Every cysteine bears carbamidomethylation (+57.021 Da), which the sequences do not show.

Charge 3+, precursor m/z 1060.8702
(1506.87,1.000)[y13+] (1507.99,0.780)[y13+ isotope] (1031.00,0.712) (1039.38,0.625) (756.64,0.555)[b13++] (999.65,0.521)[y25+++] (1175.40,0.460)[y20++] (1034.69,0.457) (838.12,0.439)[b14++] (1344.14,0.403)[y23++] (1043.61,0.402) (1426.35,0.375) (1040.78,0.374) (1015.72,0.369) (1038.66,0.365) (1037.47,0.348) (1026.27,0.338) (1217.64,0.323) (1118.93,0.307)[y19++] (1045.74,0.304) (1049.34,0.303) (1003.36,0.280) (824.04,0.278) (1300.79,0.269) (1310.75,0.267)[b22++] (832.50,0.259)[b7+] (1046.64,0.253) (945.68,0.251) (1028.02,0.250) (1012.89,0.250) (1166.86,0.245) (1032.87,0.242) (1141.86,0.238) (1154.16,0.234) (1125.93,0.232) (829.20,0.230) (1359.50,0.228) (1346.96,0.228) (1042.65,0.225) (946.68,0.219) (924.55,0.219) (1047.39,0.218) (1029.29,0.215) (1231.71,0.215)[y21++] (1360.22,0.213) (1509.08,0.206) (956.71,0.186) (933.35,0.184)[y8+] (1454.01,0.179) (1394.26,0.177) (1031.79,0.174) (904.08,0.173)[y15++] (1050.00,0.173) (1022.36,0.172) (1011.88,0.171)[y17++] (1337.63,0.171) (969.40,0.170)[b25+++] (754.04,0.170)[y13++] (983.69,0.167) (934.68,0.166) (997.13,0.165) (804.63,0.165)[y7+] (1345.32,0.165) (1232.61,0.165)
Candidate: SPFYSHLITLTNHYPFTLDEKDATIEK
Match confidence: very likely, 90%
Modified residues: none
Elemental formula: C147H218N34O45
Theoretical neutral mass: 3179.5815 Da
Precursor error: +2.3 ppm
Matched intensity: 33%
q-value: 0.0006
From protein: Lipoteichoic acid synthase (ltaS, Q99VQ4)
Location: 404-430
Organism: Staphylococcus aureus

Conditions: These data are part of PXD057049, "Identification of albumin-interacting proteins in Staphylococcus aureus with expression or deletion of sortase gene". The biological source of the sample is Staphylococcus aureus. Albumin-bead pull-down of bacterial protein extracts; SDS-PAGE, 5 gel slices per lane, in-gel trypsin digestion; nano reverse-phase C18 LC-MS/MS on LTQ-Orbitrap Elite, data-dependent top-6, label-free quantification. Sample details: genotype: wild type; treatment: albumin bait; extract: albumin pull-down. Digestion: trypsin. Setup: LTQ Orbitrap Elite, CID. Expect fragment mass errors of up to 0.5 m/z.